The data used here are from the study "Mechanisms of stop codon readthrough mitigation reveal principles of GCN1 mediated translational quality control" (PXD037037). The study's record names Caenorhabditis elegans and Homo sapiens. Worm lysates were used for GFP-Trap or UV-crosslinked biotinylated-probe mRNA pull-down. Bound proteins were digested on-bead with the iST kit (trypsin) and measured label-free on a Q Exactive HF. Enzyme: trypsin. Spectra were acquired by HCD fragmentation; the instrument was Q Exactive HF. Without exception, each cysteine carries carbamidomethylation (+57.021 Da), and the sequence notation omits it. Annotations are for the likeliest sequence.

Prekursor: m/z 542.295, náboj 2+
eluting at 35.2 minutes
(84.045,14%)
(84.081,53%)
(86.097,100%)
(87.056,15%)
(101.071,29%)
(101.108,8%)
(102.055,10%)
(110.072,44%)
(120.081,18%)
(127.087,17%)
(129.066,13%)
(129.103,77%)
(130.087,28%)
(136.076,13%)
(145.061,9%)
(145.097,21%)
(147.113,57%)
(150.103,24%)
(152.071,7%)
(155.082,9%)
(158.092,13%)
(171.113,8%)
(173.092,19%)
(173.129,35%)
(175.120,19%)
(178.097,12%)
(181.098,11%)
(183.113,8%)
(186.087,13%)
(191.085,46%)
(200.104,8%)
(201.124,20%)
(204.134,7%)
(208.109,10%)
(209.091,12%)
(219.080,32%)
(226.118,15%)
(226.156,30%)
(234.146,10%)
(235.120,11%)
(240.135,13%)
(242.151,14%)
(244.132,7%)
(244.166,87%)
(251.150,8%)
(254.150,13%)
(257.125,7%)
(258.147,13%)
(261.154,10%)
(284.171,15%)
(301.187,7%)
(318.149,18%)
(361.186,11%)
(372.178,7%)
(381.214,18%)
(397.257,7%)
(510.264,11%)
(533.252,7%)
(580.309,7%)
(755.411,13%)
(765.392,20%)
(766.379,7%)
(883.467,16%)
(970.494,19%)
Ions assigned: 147.113 (y1 +K), 284.171 (y2 +H), 397.257 (y3 +L), 755.411 (y7), 883.467 (y9 +GA), 970.494 (y10 +S), 201.124 (b2 +IS), 258.147 (b3 +G), 129.103 (y1-H2O), 130.087 (y1-NH3), 183.113 (b2-H2O), 240.135 (b3-H2O), 173.129 (a2), 186.087 (internal-GAG), 226.118 (internal-GSV-H2O), 244.132 (internal-GSV), 84.081 (imm. K-NH3), 86.097 (imm. L/I), 101.108 (imm. K), 110.072 (imm. H)
Rank 1: ISGAGSVDLHK
Chance of being right: 99%
Not ruled out: n/a
Chemical formula: C46H78N14O16
Calculated mass: 1082.5720 Da
Matched intensity: 45%
Bonds covered: 7 of 10
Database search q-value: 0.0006
Neutral mass: 1082.575 Da
Residues whose order the peaks leave open: G5-D8
Probably co-isolated: M(ox)AVANAQFSK (2+), giving 219.080 (b2), 234.146 (y2), 318.149 (b3), 381.214 (y3), 580.309 (y5), 765.392 (y7)